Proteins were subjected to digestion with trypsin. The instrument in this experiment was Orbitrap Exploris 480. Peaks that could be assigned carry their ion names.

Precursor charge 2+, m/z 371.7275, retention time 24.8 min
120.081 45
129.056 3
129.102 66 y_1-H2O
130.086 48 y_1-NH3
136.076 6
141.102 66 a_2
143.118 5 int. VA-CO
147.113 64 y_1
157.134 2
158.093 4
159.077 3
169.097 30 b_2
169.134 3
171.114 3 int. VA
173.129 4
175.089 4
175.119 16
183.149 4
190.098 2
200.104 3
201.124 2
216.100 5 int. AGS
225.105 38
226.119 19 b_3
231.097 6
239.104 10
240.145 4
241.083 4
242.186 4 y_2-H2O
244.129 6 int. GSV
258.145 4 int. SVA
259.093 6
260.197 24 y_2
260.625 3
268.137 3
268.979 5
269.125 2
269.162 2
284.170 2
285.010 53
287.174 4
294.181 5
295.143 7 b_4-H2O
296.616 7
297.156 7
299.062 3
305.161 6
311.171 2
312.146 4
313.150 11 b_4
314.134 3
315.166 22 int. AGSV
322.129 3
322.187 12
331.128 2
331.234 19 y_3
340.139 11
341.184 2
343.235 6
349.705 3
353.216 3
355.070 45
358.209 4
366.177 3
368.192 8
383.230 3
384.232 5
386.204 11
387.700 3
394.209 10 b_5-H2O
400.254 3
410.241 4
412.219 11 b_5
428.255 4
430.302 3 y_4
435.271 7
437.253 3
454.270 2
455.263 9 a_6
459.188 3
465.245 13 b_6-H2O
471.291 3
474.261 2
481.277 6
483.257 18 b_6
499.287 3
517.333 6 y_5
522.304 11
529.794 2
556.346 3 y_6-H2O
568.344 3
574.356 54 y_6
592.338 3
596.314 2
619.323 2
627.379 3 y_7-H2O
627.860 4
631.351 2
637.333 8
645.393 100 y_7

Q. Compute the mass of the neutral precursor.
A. The m/z less the proton mass (1.00728), all multiplied by 2, is 741.440 Da.

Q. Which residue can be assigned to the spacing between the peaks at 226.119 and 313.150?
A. Delta = 87.031; match: serine (S) (residue mass 87.032).

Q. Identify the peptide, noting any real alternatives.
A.
1) PAGSVALK, 0.99

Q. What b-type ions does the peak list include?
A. b2, b3, b4, b5 and b6.

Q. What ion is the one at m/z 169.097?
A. Identity of m/z 169.097: b_2 - the first 2 residues (PA), charge 1+.